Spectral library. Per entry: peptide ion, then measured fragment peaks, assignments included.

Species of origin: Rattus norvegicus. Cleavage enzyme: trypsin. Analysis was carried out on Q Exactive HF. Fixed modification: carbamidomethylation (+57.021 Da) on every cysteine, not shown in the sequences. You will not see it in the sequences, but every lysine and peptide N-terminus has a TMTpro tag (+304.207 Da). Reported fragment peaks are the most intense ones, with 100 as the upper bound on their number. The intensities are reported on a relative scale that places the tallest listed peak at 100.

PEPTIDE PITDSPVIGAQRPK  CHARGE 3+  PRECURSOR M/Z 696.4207
```
110.071;6.4
120.081;1.3
136.076;1.3
138.055;1.7
169.133;1.0
175.119;4.8
179.170;1.0
183.149;1.7
230.170;5.6
232.177;1.8
233.180;4.0
305.214;7.9 = whole tag
323.225;7.3
326.217;1.7
330.230;1.1
348.257;2.1
388.289;2.4
440.283;1.6
451.320;5.0 = y1
483.254;1.4
487.356;1.9 = a2
500.283;2.1
515.351;4.3 = b2
548.373;8.7 = y2
597.321;5.6
616.399;1.8 = b3
668.394;1.6
687.448;1.6 = y3-NH3
712.436;2.6
731.426;9.9 = b4
800.448;3.9 = b5-H2O
818.458;6.1 = b5
903.569;1.4 = y5
943.563;2.0 = y6-NH3
960.591;8.7 = y6
994.496;1.3
1014.580;4.2 = b7
1016.491;1.9
1067.580;1.1
1073.676;5.7 = y7
1093.564;1.0
1108.661;2.1
1112.672;2.0
1127.663;1.8 = b8
1172.745;1.6 = y8
1181.611;1.8
1195.691;5.3
1199.705;6.2
1269.797;16.2 = y9
1278.670;3.1
1310.665;3.5
1356.829;21.7 = y10
1374.666;1.9
1411.761;3.1
1415.783;1.6
1423.748;1.8
1469.768;1.2
1471.858;6.1 = y11
1522.828;1.1
1539.889;1.6 = b12
1572.903;13.4 = y12
1621.904;1.4
1625.916;1.1
1654.942;2.3
1685.988;3.4 = y13
1693.945;1.1
1700.958;1.3
1747.950;1.4
1755.981;1.0
1764.976;3.0
1765.974;8.6
1772.997;2.9
1774.003;5.1
1777.007;2.0
1783.040;7.3
1794.967;1.7
1847.963;1.3
1855.076;4.2
1858.087;3.7
1861.956;4.2
1864.964;8.4
1883.087;1.5
1891.958;1.6
1909.097;7.2
1913.109;4.3
1926.110;52.0
1930.123;61.5
1936.058;1.2
1954.108;1.5
1957.122;3.9
2022.094;18.1
2069.242;1.2
2086.246;100.0
2094.078;3.0
2459.285;1.2
2463.287;1.1
2469.317;1.3
2620.415;1.7
2623.423;2.1
```
Posterior probability: 99%

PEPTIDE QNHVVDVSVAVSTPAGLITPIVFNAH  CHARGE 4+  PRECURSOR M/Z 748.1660
```
110.071;12.0 = imm H
120.081;5.3 = imm F
136.076;3.1
141.102;7.7 = PA-CO internal
143.118;3.0 = VA-CO internal
156.077;14.6 = y1
169.097;11.1 = PA internal
171.076;2.5
171.113;3.5 = VA internal
183.149;7.1 = PI-CO internal
199.108;2.2 = TP internal
211.144;6.1 = PI internal
215.139;2.2 = IT internal
226.118;21.6 = PAG internal
227.114;4.7 = y2
240.134;3.7 = SVA-H2O internal
258.145;1.8 = SVA internal
270.145;1.9 = TPA internal
305.214;1.9 = whole tag
310.212;4.8 = PIV internal
311.207;9.9
312.191;3.0 = ITP internal
324.130;1.9 = y3-NH3
327.166;1.8 = TPAG internal
339.203;10.8 = PAGL internal
341.157;6.8 = y3
357.213;3.4 = VSVA internal
378.177;1.8
383.192;1.8
396.151;2.6
411.258;3.5 = TPIV internal
424.292;1.8
440.252;2.6
451.320;9.6
452.286;3.4 = PAGLI internal
471.198;1.8 = y4-NH3
488.225;14.2 = y4
491.261;1.9
535.321;2.1
547.316;4.6 = b2
553.334;3.3 = PAGLIT internal
564.404;2.0
571.322;2.2 = PIVFN internal
587.293;11.9 = y5
598.388;8.4
625.334;2.3
656.380;9.7 = a3
684.374;29.7 = b3
700.377;3.8 = y6
711.472;4.4
743.408;3.8
755.449;2.8 = a4
780.403;4.1 = y7-NH3
783.443;29.2 = b4
797.430;40.5 = y7
822.507;2.1
840.515;5.4
855.464;3.5
881.450;1.9 = y8-NH3
882.511;21.7 = b5
898.478;23.6 = y8
951.547;7.3
968.574;4.1
997.538;57.3 = b6
1011.562;10.1 = y9
1046.621;3.4
1067.609;6.2
1075.637;3.0
1083.575;6.9
1095.604;4.9
1096.606;43.9 = b7
1124.647;2.1 = y10
1155.645;4.8 = a8
1165.628;82.6 = b8-H2O
1181.666;5.2 = y11
1183.639;56.1 = b8
1236.702;3.3
1252.706;2.7 = y12
1254.713;5.4 = a9
1264.697;86.0 = b9-H2O
1282.708;25.7 = b9
1333.733;16.8
1335.733;4.7 = b10-H2O
1337.746;12.2
1349.757;8.7 = y13
1353.744;100.0 = b10
1406.851;4.9
1424.829;2.0
1452.814;20.7 = b11
1494.870;66.3
1503.809;1.8
1521.834;28.6 = b12-H2O
1537.893;2.9
1539.842;4.3 = b12
1578.854;2.3
1604.870;7.3
1622.881;8.4 = b13-H2O
1673.929;1.9
1757.974;3.3
1829.981;2.6
```
Posterior probability: 99%